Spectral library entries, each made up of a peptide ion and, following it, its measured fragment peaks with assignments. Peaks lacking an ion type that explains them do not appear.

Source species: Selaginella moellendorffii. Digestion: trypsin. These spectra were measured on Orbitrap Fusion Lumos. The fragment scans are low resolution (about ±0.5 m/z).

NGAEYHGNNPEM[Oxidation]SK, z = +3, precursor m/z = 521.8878
m/z: 304.42 relInt: 29 ion: y5++
m/z: 372.20 relInt: 7 ion: b4+
m/z: 510.06 relInt: 93 ion: y4+
m/z: 515.32 relInt: 33 ion: y9++
m/z: 516.07 relInt: 33 ion: precursor-H2O+++
m/z: 592.11 relInt: 19 ion: b11++
m/z: 597.08 relInt: 68 ion: y10++
m/z: 661.68 relInt: 100 ion: y11++
m/z: 697.15 relInt: 76 ion: y12++
Confidence: near certain, 99%

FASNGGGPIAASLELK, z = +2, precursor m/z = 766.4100
m/z: 589.45 relInt: 13 ion: y5+
m/z: 731.63 relInt: 37 ion: y7+
m/z: 757.72 relInt: 100 ion: precursor-H2O++
m/z: 844.71 relInt: 8 ion: y8+
m/z: 1112.79 relInt: 12 ion: y12+
m/z: 1113.89 relInt: 9 ion: y12+ isotope
m/z: 1272.73 relInt: 9 ion: b14+
Confidence: near certain, 99%